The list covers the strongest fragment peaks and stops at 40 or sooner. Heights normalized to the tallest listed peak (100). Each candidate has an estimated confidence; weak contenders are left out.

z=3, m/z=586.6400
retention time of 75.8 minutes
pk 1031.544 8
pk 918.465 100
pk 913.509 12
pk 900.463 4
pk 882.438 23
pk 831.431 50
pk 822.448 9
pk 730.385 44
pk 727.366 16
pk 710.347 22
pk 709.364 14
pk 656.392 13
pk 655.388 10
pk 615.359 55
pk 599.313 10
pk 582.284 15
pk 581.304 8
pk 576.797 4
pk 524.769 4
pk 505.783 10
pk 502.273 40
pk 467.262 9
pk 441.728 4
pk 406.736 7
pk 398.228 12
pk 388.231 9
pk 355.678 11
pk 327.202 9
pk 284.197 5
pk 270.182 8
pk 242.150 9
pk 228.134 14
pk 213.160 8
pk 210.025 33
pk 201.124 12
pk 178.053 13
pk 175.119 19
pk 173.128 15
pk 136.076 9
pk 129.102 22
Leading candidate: QNKLDQISTDLNNVR
Posterior probability: 0.99
Molecular formula: C72H124N24O27
Matched intensity: 70%
Backbone bonds with an ion: 9 of 14
Protein: Oligomycin sensitivity conferral protein (atp-3, Q7JNG1)
Taxon: Caenorhabditis elegans
Observed mass: 1756.898 Da
Ions assigned: y8 at 918.47; y5 at 615.36; y7 at 831.43; y6 at 730.39; y4 at 502.27; b6-NH3 at 710.35; y1 at 175.12; b6 at 727.37; b5-NH3 at 582.28; internal IS-CO at 173.13; b6-H2O at 709.36; internal LN at 228.13; internal IS at 201.12; b6-NH3^2+ at 355.68; b5 at 599.31; y3 at 388.23; internal QI at 242.15; b7-H2O at 822.45; b4-NH3 at 467.26; y9 at 1031.54; b5-H2O at 581.30; y8-H2O at 900.46

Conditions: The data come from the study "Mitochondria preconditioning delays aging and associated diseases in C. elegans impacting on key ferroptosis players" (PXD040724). The sample under study is from Caenorhabditis elegans. Experimental condition: material: whole worms; extract: tryptic digest of worm lysate. The sample was digested using trypsin. The instrument was Q Exactive.